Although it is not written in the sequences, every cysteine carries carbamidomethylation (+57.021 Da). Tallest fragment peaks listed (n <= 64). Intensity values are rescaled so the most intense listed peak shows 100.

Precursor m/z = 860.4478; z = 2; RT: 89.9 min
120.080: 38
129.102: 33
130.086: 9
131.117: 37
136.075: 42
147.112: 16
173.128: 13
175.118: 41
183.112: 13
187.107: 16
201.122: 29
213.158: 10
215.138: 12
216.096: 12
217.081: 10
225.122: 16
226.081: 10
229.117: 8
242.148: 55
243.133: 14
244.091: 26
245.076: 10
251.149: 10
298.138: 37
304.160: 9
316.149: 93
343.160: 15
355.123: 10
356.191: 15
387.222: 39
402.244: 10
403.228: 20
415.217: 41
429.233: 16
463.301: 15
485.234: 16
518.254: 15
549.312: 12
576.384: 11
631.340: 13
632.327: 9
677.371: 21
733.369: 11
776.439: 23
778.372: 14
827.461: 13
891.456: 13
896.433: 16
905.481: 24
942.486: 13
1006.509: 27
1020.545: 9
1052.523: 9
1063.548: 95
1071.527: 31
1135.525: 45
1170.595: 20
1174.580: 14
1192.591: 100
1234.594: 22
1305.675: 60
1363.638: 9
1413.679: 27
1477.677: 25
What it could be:
- VTDVIEGTEVQFQVR (very strong, 99%)
Mods: none | Monoisotopic mass: 1718.8839 Da | Explained intensity: 52% | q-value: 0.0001 | From protein: Titin (Ttn, A2ASS6) | Order not fixed by the main ion series: V1-T2, G7-T8, Q13-V14
Matched peaks: 175.118 (y1+), 402.244 (y3+), 549.312 (y4+), 677.371 (y5+), 776.439 (y6+), 905.481 (y7+), 1063.548 (y9+), 1192.591 (y10+), 1305.675 (y11+), 201.122 (b2+), 316.149 (b3+), 415.217 (b4+), 1174.580 (y10-H2O+), 183.112 (b2-H2O+), 298.138 (b3-H2O+), 173.128 (a2+), 387.222 (a4+), 213.158 (internal-VI), 215.138 (internal-IE-CO), 217.081 (internal-TD), 225.122 (internal-IE-H2O), 229.117 (internal-EV), 243.133 (internal-IE), 429.233 (internal-TDVI), 120.080 (imm(F))

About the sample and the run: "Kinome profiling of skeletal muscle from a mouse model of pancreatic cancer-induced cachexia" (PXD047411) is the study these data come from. The sample was sourced from Mus musculus. Conditions of this sample: strain: C57BL/6J; material: quadriceps muscle; extract: multiplexed kinase inhibitor bead enrichment. Protease for the digest: trypsin. Spectra from Q Exactive HF, fragmentation method HCD.